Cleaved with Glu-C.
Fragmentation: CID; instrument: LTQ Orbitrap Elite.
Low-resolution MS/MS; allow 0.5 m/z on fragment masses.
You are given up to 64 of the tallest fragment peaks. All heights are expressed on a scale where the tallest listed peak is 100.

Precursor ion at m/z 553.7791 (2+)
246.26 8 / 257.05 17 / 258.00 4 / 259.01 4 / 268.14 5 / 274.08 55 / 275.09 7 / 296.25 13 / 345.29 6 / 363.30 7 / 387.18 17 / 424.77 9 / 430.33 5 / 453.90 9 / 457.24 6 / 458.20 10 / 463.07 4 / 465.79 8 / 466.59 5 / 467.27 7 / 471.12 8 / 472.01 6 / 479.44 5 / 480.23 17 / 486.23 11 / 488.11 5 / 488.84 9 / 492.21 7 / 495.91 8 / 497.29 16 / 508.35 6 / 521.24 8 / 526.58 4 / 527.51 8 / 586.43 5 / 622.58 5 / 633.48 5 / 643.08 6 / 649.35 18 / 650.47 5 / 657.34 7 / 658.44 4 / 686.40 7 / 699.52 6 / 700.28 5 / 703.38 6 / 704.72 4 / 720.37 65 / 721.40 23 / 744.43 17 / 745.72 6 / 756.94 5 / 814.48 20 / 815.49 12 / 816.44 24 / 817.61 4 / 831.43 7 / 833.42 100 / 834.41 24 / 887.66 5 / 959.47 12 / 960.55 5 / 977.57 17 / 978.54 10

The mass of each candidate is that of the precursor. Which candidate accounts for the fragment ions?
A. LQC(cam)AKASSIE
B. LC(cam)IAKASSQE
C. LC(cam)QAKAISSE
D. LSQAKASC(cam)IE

B fits best. b and y ions matched to peaks: 3 for A, 15 for B, 5 for C and 6 for D.

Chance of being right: 0.99
Identified fragments: y5 521.24, y6 649.35, y7 720.37, y8 833.42, y9(2+) 497.29, b2 274.08, b3 387.18, b4 458.20, b5 586.43, b6 657.34, b7 744.43, b8 831.43, b9 959.47, b9(2+) 480.23, y2-NH3 259.01, y7-NH3 703.38, y8-NH3 816.44, b2-NH3 257.05, b8-NH3 814.48, y6 isotope 650.47, y7 isotope 721.40, b8-NH3 isotope 815.49, y8-NH3 isotope 817.61, y8 isotope 834.41, b9 isotope 960.55